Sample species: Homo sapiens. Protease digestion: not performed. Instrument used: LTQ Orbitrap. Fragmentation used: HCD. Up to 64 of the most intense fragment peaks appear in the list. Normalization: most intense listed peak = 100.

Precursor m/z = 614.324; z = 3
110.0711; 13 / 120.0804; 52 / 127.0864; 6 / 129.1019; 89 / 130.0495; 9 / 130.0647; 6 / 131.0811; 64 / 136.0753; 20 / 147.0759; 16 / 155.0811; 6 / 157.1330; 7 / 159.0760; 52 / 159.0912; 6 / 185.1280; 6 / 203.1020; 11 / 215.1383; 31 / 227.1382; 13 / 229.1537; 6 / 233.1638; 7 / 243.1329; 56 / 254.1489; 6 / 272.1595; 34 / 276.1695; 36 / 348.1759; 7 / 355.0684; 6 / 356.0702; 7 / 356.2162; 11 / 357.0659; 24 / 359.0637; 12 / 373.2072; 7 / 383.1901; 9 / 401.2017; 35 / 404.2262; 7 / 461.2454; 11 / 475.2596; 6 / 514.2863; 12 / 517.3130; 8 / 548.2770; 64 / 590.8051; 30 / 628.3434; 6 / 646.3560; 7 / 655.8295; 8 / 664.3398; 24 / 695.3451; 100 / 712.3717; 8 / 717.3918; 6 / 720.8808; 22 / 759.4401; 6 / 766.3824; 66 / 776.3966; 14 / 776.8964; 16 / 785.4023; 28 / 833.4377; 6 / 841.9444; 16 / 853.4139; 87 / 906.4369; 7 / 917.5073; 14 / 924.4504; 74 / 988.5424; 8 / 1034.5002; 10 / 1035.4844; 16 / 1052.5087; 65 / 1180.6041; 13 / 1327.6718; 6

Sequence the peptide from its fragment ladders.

The precursor at m/z 614.324, charge 3+, has a neutral mass of 1839.950 Da.

y series, reading in from the C-terminus, initial value water plus a proton (19.018):
y1 147.0759: +128.0581 = Q
y(n) 461.2454: +314.1695 = a gap, perhaps K + W
y(n) 548.2770: +87.0316 = S
y(n) 695.3451: +147.0681 = F
y(n) 766.3824: +71.0373 = A
y(n) 853.4139: +87.0315 = S
y(n) 924.4504: +71.0365 = A
y(n) 1052.5087: +128.0583 = Q
y(n) 1180.6041: +128.0954 = K
y(n) 1327.6718: +147.0677 = F
The last y ion falls 513.29 short of MH+, which corresponds to an unread stretch

b series, read from the N-terminus, starting from a proton (1.007):
b2 159.0760: +158.0687 = a gap, perhaps A + S, or G + T
b3 272.1595: +113.0835 = L/I
b4 401.2017: +129.0422 = E
b5 514.2863: +113.0846 = L/I
b(n) 917.5073: +403.2210 = an unread stretch
b(n) 988.5424: +71.0351 = A

Combined: [gap 158.0687]LELFKQASAFS[gap 314.1695]Q. These steps give only the mass of each gap. Leu and Ile weigh the same, so both are written L.

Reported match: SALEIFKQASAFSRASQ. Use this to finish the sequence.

SA weighs 158.069, for the gap of 158.0687.
RAS weighs 314.170, for the gap of 314.1695.
Peptide mass: 1839.948 Da (calculated).

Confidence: almost certain
Identified fragments: 120.0804 -> Imm-F, 130.0495 -> y1-17, 131.0811 -> a2, 147.0759 -> y1, 157.1330 -> internal AL-28, 159.0760 -> b2, 185.1280 -> internal AL, 215.1383 -> internal LE-28, 243.1329 -> internal LE, 254.1489 -> b3-18, 272.1595 -> b3, 276.1695 -> internal FK, 348.1759 -> y6^2, 356.2162 -> internal LEI, 373.2072 -> a4, 383.1901 -> b4-18, 401.2017 -> b4, 404.2262 -> internal FKQ, 461.2454 -> y4, 514.2863 -> b5, 517.3130 -> internal IFKQ, 548.2770 -> y5, 590.8051 -> y11^2, 655.8295 -> y12-17^2, 664.3398 -> y12^2, 695.3451 -> y6, 712.3717 -> y13-17^2, 720.8808 -> y13^2, 766.3824 -> y7, 776.3966 -> y14-18^2, 776.8964 -> y14-17^2, 785.4023 -> y14^2, 833.4377 -> y15-17^2, 841.9444 -> y15^2, 853.4139 -> y8, 906.4369 -> y9-18, 917.5073 -> b8, 924.4504 -> y9, 988.5424 -> b9, 1034.5002 -> y10-18, 1035.4844 -> y10-17, 1052.5087 -> y10, 1180.6041 -> y11, 1327.6718 -> y12